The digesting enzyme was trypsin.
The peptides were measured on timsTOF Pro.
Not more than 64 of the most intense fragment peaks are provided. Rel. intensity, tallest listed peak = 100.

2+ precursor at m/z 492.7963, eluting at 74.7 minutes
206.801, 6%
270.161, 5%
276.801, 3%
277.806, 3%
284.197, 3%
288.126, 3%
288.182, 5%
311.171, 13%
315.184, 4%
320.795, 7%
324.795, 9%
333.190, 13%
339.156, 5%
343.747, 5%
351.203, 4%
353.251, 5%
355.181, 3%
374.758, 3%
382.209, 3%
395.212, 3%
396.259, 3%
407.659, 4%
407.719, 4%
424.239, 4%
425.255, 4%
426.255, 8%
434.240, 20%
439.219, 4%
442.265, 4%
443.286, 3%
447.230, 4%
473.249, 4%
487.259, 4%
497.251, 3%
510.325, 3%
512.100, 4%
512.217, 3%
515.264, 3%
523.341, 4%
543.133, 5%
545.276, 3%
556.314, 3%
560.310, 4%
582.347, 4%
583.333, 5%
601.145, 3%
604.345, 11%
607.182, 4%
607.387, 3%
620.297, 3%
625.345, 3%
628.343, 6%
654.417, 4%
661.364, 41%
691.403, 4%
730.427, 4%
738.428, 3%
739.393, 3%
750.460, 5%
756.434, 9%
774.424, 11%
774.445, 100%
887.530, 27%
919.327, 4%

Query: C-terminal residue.
Lysine (K).

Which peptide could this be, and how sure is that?
1. PILGLGTWK (confidence 85%)
2. PLIGLGTWK (confidence 10%)

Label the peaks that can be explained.
* 774.445 = y(7)
* 661.364 = y(6)
* 887.530 = y(8)
* 434.240 = y(3)
* 333.190 = y(2)
* 604.345 = y(5)
* 756.434 = y(7)-H2O
* 473.249 = y(4)-H2O
* 284.197 = internal-ILG